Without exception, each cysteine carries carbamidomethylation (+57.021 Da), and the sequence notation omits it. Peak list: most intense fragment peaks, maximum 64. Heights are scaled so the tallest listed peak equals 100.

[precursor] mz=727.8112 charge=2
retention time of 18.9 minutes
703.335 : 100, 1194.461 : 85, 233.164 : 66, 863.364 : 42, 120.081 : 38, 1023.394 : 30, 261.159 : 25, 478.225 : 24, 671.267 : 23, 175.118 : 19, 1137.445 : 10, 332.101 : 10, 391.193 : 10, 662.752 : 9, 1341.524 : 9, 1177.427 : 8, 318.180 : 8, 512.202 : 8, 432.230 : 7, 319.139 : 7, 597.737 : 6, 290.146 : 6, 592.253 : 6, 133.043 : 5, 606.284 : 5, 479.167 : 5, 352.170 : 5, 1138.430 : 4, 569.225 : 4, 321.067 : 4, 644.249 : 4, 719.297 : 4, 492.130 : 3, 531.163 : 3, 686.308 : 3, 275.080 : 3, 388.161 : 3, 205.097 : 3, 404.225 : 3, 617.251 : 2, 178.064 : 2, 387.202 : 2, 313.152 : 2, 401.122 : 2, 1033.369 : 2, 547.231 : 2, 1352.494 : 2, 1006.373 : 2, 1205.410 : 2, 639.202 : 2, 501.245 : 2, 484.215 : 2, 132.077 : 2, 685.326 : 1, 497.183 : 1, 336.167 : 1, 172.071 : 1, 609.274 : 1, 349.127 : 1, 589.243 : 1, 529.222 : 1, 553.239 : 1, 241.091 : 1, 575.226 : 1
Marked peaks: y1 +R 175.118, y2 +D 290.146, y3 +T 391.193, y4 +S 478.225, y5 +Q 606.284, y6 +P 703.335, y6^2 352.170, y7 +C 863.364, y8 +C 1023.394, y8^2 512.202, y9 +N 1137.445, y9^2 569.225, y10 +G 1194.461, y10^2 597.737, y11 +F 1341.524, y11^2 671.267, b2 +IF 261.159, b3 +G 318.180, b5 +NC 592.253, y6-H2O 685.326, y6-NH3 686.308, y8-NH3 1006.373, y10-NH3 1177.427, y11-NH3^2 662.752, b5-NH3 575.226, a2 233.164, parent-NH3^2 719.297, internal-GN 172.071, internal-FG 205.097, internal-NC 275.080, internal-PQS 313.152, internal-FGN 319.139, internal-CC 321.067, internal-GNC 332.101, internal-FGNC 479.167, internal-GNCC 492.130, internal-PQSTD 529.222, immonium F 120.081, immonium C(cam) 133.043
Best match: IFGNCCPQSTDR [99%]
Elemental formula: C58H91N19O21S2 | Theoretical neutral mass: 1453.6078 Da | Precursor error: +0.0 ppm | Bonds covered: 11 of 11 | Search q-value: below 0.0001 | Neutral mass: 1453.608 Da | Residues the ladder does not order: none

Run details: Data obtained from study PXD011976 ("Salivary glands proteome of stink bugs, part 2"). The biological material was derived from Nezara viridula. Recorded for this sample: material: salivary glands; sex and stage: mature female; extract: soluble protein extract, trypsin digest. Proteins were cut into peptides with trypsin. Note that the instrument was Q Exactive Plus.